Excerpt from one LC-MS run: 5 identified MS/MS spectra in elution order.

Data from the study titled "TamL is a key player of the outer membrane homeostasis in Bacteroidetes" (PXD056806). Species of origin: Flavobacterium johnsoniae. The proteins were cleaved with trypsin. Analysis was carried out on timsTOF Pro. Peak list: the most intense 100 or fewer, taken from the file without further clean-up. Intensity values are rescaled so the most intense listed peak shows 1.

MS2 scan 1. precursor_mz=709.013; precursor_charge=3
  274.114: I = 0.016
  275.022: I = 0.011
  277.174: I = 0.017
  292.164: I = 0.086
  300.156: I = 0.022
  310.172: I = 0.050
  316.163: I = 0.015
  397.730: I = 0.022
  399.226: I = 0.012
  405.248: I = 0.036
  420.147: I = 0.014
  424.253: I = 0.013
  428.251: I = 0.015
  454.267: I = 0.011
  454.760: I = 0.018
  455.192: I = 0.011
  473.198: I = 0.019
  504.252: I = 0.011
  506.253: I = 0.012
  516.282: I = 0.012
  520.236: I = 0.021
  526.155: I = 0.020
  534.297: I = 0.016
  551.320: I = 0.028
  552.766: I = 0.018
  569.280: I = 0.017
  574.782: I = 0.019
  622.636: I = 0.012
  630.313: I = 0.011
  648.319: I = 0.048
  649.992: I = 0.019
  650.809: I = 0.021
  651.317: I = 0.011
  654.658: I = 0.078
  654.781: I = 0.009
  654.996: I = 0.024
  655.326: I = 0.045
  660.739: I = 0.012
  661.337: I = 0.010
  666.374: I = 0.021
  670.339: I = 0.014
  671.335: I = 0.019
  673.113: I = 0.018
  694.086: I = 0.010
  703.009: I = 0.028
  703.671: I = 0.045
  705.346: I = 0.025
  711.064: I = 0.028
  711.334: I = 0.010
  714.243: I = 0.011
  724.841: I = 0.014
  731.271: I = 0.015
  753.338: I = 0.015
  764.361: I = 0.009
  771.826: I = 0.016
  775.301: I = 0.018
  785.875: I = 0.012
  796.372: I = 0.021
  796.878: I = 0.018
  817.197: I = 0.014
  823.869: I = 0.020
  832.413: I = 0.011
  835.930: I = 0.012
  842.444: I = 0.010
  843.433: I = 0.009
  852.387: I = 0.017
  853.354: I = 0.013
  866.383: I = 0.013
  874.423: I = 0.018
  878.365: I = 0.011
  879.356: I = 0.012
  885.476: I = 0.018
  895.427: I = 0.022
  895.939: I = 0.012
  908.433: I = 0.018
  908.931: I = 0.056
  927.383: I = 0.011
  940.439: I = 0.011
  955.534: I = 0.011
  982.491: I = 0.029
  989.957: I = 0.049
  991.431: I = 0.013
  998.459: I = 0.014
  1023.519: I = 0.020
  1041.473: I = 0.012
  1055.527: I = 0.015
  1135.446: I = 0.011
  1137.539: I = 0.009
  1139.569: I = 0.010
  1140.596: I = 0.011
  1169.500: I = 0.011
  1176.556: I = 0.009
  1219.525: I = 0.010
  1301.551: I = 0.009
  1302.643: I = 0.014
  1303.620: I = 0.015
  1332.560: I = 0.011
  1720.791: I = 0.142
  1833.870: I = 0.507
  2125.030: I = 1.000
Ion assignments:
* 310.172 = y2
* 551.320 = y4
* 1137.539 = y9
* 569.280 = y9++
* 650.809 = y10++
* 796.372 = y13++
* 1720.791 = y14
* 1833.870 = y15
* 654.658 = y16+++
* 292.164 = b2
* 405.248 = b3
* 534.297 = b4
* 1332.560 = b11
* 908.433 = b15++
* 989.957 = b16++
* 852.387 = y14-NH3++
* 908.931 = y15-NH3++
* 516.282 = b4-H2O
* 703.009 = p-H2O+++
* 2125.030 = p
* 300.156 = int(LEG)
* 428.251 = int(KLEG)
* 455.192 = int(GSFY)
* 473.198 = int(DDNK)
* 654.996 = y16+++ isotope
* 655.326 = y16+++ 2nd isotope
* 796.878 = y13++ isotope
Best candidate: YKLEGSFYDDNKNQIYK (99%)
Modifications: none; Elemental formula: C97H141N23O31; Cleavages seen: 10 of 16; Order not shown by the fragments: G5-F7, D9-N11, K12-N13, Q14-I15

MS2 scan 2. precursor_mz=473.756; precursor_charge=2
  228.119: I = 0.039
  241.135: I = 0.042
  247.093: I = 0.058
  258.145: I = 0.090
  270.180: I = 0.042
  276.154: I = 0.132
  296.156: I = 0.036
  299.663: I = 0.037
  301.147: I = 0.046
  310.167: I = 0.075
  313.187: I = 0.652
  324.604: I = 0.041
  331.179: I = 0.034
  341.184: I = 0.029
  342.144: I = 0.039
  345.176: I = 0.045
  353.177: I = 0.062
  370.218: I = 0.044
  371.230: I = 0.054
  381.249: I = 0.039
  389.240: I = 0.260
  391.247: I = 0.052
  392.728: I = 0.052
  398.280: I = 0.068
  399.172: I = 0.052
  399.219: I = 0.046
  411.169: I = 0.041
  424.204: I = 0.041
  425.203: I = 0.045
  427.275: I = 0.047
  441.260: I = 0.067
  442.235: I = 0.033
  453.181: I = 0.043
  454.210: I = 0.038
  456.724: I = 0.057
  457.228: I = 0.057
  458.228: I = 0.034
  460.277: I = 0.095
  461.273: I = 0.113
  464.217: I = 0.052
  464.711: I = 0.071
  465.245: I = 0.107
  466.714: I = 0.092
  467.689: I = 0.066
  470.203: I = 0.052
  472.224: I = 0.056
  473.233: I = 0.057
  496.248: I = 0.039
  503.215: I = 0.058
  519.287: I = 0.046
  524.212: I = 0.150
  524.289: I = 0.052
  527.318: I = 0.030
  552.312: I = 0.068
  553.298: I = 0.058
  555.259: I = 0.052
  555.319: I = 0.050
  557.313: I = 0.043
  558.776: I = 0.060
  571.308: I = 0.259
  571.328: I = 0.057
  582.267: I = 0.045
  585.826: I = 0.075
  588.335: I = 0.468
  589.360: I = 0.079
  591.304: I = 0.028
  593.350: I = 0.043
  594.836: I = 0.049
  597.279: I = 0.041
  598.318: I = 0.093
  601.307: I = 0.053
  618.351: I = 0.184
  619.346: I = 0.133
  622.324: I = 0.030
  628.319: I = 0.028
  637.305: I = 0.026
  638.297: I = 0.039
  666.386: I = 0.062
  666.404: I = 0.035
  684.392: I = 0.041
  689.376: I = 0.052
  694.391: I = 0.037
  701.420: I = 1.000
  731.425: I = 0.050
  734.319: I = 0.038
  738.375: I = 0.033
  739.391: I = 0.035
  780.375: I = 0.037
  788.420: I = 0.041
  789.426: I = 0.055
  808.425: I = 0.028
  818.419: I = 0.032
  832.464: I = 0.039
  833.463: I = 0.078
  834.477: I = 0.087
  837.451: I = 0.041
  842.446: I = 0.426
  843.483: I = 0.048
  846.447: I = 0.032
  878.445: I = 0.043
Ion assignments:
* 276.154 = y2
* 389.240 = y3
* 460.277 = y4
* 588.335 = y5
* 701.420 = y6
* 832.464 = y7
* 258.145 = y2-H2O
* 371.230 = y3-H2O
* 571.308 = y5-NH3
* 684.392 = y6-NH3
* 470.203 = b4-NH3
* 331.179 = a3
* 465.245 = p-NH3++
* 313.187 = int(LQA)
Best candidate: NMLQAIEK (99%)
Modifications: none; Elemental formula: C40H71N11O13S; Cleavages seen: 6 of 7; Order not shown by the fragments: E7-K8

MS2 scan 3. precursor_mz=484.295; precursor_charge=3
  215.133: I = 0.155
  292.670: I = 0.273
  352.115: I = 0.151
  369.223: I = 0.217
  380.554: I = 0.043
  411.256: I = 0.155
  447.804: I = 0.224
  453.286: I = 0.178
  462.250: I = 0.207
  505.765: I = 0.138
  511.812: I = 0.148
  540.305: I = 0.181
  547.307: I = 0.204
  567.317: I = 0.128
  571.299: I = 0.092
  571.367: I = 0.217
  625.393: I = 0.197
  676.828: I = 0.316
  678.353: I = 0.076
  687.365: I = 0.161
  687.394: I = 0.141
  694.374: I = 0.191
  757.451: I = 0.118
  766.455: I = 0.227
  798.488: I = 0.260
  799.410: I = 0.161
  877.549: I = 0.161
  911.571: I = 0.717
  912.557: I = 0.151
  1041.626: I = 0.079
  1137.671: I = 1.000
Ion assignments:
* 798.488 = y7
* 911.571 = y8
* 1137.671 = y10
* 540.305 = b5
* 511.812 = y9-H2O++
* 567.317 = int(PEIIN)
Best candidate: TIVPEIINQAPKK (90%)
Modifications: none; Elemental formula: C66H115N17O19; Cleavages seen: 3 of 12; Order not shown by the fragments: T1-V3, P4-E5, I7-K13

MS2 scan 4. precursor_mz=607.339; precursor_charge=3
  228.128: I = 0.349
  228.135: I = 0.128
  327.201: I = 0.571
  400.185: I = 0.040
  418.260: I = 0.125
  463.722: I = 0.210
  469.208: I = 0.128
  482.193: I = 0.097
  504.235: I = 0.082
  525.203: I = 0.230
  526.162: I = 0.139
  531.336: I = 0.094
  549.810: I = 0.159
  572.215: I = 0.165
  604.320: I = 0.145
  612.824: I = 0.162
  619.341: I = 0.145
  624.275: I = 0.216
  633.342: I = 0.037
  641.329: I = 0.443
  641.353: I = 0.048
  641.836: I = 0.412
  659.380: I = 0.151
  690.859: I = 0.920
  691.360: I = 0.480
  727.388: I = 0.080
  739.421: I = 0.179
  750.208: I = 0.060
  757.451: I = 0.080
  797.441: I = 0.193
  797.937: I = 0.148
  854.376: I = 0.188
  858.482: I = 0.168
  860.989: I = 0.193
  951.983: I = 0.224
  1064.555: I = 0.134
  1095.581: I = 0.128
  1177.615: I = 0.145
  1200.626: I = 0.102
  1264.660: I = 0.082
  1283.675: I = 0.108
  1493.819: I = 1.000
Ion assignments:
* 757.451 = y6
* 1095.581 = y9
* 612.824 = y10++
* 641.329 = y11++
* 690.859 = y12++
* 1493.819 = y13
* 228.135 = b2
* 327.201 = b3
* 641.353 = y5-NH3
* 641.836 = y11++ isotope
* 691.360 = y12++ isotope
Best candidate: NLVIVGENSHVQIIER (90%)
Modifications: none; Elemental formula: C79H134N24O25; Cleavages seen: 7 of 15; Order not shown by the fragments: N1-L2, N8-H10, V11-R16

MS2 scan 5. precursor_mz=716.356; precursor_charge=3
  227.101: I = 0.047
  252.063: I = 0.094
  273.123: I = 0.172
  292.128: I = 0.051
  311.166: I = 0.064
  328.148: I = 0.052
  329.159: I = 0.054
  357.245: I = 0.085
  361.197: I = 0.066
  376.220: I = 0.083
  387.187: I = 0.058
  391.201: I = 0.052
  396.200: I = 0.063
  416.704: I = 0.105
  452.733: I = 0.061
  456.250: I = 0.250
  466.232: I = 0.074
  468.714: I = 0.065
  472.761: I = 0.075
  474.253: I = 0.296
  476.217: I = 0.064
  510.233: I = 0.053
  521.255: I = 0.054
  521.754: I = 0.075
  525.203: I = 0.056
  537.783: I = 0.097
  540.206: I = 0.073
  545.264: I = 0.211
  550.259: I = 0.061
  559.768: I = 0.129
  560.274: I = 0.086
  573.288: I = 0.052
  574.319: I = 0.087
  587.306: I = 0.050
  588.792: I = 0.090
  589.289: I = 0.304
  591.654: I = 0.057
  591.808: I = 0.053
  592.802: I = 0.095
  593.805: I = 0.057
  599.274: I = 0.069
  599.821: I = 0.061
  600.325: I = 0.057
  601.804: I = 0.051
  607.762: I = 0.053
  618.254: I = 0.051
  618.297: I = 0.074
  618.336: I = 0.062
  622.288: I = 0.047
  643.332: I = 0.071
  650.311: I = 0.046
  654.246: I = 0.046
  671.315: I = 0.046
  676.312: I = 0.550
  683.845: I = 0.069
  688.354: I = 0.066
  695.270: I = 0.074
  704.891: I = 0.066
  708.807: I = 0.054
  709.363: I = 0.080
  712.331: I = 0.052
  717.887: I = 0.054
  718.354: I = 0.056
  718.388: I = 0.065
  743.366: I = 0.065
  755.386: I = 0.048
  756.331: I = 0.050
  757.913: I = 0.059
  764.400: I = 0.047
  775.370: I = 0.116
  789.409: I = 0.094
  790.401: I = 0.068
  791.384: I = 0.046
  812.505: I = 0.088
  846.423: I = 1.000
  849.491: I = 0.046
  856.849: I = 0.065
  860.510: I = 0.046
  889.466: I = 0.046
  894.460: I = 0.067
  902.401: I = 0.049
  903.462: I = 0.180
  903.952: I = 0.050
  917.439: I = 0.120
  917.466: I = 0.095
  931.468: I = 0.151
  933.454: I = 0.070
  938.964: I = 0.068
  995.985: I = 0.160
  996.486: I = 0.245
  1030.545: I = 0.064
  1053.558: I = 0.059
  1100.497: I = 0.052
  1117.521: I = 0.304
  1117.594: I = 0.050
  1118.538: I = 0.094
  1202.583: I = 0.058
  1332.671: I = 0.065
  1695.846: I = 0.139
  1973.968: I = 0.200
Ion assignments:
* 474.253 = y4
* 589.289 = y5
* 676.312 = y6
* 789.409 = y7
* 846.423 = y8
* 917.466 = y9
* 1030.545 = y10
* 995.985 = y19++
* 671.315 = b7
* 931.468 = b9
* 466.232 = b9++
* 1117.521 = b11
* 456.250 = y4-H2O
* 894.460 = y17-NH3++
* 1973.968 = y19-NH3
* 1100.497 = b11-NH3
* 550.259 = b11-H2O++
* 329.159 = int(GDR)
* 996.486 = y19++ isotope
Best candidate: GVDAGDRFLGELAGISDPETK (99%)
Modifications: none; Elemental formula: C92H147N25O34; Cleavages seen: 10 of 20; Order not shown by the fragments: G1-V2, D3-R7, F8-L9, G10-E11, P18-K21